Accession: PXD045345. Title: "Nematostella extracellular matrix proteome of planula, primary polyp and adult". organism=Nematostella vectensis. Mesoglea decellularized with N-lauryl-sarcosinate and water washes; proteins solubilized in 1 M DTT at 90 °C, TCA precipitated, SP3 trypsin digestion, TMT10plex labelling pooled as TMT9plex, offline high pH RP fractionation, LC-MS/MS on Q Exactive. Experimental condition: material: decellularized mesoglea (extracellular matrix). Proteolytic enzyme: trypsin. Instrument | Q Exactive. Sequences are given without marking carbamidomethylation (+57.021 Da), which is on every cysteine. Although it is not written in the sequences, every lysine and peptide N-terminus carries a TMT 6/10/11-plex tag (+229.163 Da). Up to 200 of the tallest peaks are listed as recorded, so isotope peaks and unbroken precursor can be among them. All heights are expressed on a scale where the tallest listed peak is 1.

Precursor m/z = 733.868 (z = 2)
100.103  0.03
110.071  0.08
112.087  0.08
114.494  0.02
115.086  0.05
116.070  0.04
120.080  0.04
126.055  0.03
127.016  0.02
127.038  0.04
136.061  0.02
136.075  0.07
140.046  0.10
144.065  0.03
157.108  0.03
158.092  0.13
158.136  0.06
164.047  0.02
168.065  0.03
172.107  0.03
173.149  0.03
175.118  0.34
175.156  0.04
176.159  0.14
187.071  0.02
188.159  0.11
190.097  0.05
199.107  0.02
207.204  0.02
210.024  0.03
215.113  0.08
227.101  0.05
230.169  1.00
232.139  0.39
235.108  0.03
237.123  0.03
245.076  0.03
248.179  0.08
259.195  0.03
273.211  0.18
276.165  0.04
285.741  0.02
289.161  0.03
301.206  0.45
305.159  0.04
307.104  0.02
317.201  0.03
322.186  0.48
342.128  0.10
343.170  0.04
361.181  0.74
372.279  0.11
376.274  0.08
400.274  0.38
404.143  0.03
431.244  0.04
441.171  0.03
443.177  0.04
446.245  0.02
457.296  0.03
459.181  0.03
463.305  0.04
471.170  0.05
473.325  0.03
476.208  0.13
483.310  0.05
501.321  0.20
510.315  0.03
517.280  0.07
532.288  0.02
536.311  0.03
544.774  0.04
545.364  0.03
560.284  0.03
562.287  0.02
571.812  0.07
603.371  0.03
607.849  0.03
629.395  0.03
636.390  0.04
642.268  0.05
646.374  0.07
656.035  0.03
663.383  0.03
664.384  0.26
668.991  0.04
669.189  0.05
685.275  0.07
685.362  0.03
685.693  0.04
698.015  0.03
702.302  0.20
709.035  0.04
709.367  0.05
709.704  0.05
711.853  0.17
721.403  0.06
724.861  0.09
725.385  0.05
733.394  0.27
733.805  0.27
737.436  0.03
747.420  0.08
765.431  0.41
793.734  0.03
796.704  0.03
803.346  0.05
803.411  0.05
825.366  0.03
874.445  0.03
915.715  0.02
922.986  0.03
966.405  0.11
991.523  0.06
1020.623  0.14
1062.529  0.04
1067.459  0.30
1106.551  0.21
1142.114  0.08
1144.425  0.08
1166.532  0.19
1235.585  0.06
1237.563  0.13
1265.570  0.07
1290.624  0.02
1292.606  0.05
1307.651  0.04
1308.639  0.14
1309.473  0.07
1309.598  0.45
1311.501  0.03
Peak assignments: y1 +R (175.12) | y2 +G (232.14) | y3 +E (361.18) | y4 +D (476.21) | y6 +PE (702.30) | y7 +T (803.35) | y8 +Y (966.41) | y9 +T (1067.46) | y10 +V (1166.53) | b1 +A (301.21) | b2 +V (400.27) | b3 +T (501.32) | b4 +Y (664.38) | b5 +T (765.43) | b7 +PE (991.52) | b8 +D (1106.55) | b9 +E (1235.59) | b10 +G (1292.61) | y1-H2O (157.11) | y1-NH3 (158.09) | y2-NH3 (215.11) | y3-H2O (343.17) | y4-NH3 (459.18) | y6-NH3 (685.28) | b3-H2O (483.31) | b4-H2O (646.37) | b5-H2O (747.42) | a1 (273.21) | a2 (372.28) | a3 (473.33) | a4 (636.39) | a5 (737.44) | precursor-H2O(2+) (724.86) | internal EG (187.07) | internal TP (199.11) | internal PE (227.10) | internal ED (245.08) | internal PED (342.13) | internal TPED (443.18) | internal PEDE (471.17) | immonium R-NH3 (112.09) | immonium Y (136.08) | tag ion (230.17)
Candidate: AVTYTPEDEGR (almost certain, 99%)
Chemical formula: C60[13C]4H100N15[15N]O23
Theoretical neutral mass: 1465.7252 Da
Cleavages seen: 9 of 10
Protein: Calponin-homology (CH) domain-containing protein (NEMVEDRAFT_v1g239614, A7RNL3)
Location: 1733-1743
Species: Nematostella vectensis